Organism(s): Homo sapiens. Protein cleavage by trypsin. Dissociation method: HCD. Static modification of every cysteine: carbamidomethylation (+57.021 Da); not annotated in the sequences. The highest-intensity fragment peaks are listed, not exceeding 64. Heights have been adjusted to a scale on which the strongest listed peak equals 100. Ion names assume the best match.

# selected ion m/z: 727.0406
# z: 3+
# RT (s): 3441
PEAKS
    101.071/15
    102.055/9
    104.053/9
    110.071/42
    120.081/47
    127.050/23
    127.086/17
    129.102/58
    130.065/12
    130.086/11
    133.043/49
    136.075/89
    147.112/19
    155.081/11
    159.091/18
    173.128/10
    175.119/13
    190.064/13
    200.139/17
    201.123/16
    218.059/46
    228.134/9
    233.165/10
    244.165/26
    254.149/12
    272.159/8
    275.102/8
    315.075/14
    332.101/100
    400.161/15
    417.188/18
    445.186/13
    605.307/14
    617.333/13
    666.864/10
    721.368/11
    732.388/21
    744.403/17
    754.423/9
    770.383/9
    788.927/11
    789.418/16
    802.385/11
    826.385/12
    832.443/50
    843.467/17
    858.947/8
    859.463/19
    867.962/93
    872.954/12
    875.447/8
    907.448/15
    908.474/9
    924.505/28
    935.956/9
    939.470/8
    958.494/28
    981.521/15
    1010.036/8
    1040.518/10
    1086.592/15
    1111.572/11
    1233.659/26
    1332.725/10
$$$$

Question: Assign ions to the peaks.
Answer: 332.101 b3; 867.962 y15(2+); 129.102 y1-H2O; 832.443 y14(2+); 133.043 a1; 120.081 F immonium; 218.059 b2; 924.505 y16(2+); 958.494 y8; 244.165 y2; 1233.659 y10; 732.388 y12(2+); 147.112 y1; 417.188 a4; 200.139 internal NI-CO; 843.467 y7; 744.403 y6; 201.123 internal SI; 1086.592 y9; 981.521 y17(2+); 315.075 b3-NH3; 617.333 y10(2+); 445.186 b4; 190.064 a2; 254.149 internal IAS-H2O; 130.086 y1-NH3; 788.927 y13(2+); 721.368 precursor-NH3(3+); 173.128 internal SI-CO; 666.864 y11(2+); 1332.725 y11; 228.134 internal NI; 102.055 E immonium; 104.053 M immonium; 1010.036 y18(2+); 272.159 internal IAS

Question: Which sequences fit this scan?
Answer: CGNIASIMVFKDVNTREPK (0.99)

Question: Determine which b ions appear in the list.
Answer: b2, b3 and b4.

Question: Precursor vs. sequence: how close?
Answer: Using the theoretical m/z of 727.0381, one obtains an error of +3.4 ppm.

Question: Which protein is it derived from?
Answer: Serine/threonine-protein phosphatase 6 catalytic subunit (PPP6C, O00743), residues 265 to 283.

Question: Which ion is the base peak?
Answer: The ion b3 accounts for m/z 332.101: the first 3 residues (CGN), charge 1+.